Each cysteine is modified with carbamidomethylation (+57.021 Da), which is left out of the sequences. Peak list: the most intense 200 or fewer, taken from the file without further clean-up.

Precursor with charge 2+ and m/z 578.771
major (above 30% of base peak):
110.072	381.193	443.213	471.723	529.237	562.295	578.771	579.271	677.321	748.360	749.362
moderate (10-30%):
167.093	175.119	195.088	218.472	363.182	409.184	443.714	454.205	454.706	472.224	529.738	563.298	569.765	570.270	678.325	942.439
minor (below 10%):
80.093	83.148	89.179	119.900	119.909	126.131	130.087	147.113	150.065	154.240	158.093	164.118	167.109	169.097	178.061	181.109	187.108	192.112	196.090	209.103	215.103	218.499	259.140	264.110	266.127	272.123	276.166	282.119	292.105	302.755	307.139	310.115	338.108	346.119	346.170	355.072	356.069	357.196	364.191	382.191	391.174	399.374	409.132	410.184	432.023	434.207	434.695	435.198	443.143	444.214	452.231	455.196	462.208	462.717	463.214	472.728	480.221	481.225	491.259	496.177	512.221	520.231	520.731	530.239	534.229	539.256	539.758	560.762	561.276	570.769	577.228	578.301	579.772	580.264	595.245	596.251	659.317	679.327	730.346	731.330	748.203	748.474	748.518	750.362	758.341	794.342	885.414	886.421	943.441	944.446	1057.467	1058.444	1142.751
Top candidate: VDGHADAQSTR - high, 99%
Modified residues: none | Elemental formula: C45H73N17O19 | Bond coverage: 10 of 10 | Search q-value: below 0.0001 | Source protein: Terribly reduced optic lobes, isoform BD (trol, A0ACD4DAU3) | Species: Drosophila melanogaster
Peaks accounted for: 110.072 imm(H) | 158.093 y1-NH3 | 167.093 internal-GH-CO | 175.119 y1 | 181.109 internal-HA-CO | 187.108 a2 | 195.088 internal-GH | 196.090 internal-GH isotope | 209.103 internal-HA | 215.103 b2 | 259.140 y2-NH3 | 266.127 internal-GHA | 272.123 b3 | 276.166 y2 | 310.115 internal-DGH | 346.170 y3-NH3 | 391.174 b4-H2O | 409.184 b4 | 410.184 b4 isotope | 434.207 y8-H2O++ | 434.695 y8-NH3++ | 435.198 y8-NH3++ isotope | 443.213 y8++ | 443.714 y8++ isotope | 444.214 y8++ 2nd isotope | 462.208 b5-H2O | 462.717 y9-H2O++ | 463.214 y9-NH3++ | 471.723 y9++ | 472.224 y9++ isotope | 472.728 y9++ 2nd isotope | 480.221 b5 | 481.225 b5 isotope | 491.259 y4 | 520.231 y10-H2O++ | 520.731 y10-H2O++ isotope | 529.237 y10++ | 529.738 y10++ isotope | 530.239 y10++ 2nd isotope | 562.295 y5 | 563.298 y5 isotope | 569.765 prec-H2O++ | 570.270 prec-H2O++ isotope | 570.769 prec-H2O++ 2nd isotope | 578.771 prec++ | 579.271 prec++ isotope | 579.772 prec++ 2nd isotope | 595.245 b6 | 596.251 b6 isotope | 659.317 y6-H2O | 677.321 y6 | 678.325 y6 isotope | 679.327 y6 2nd isotope | 730.346 y7-H2O | 731.330 y7-NH3 | 748.360 y7 | 749.362 y7 isotope | 750.362 y7 2nd isotope | 794.342 b8 | 885.414 y8 | 886.421 y8 isotope | 942.439 y9 | 943.441 y9 isotope | 944.446 y9 2nd isotope | 1057.467 y10

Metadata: The sample comes from Drosophila melanogaster. Recorded for this sample: material: flight muscle. Proteolysis: trypsin. Acquisition: HCD on Q Exactive HF.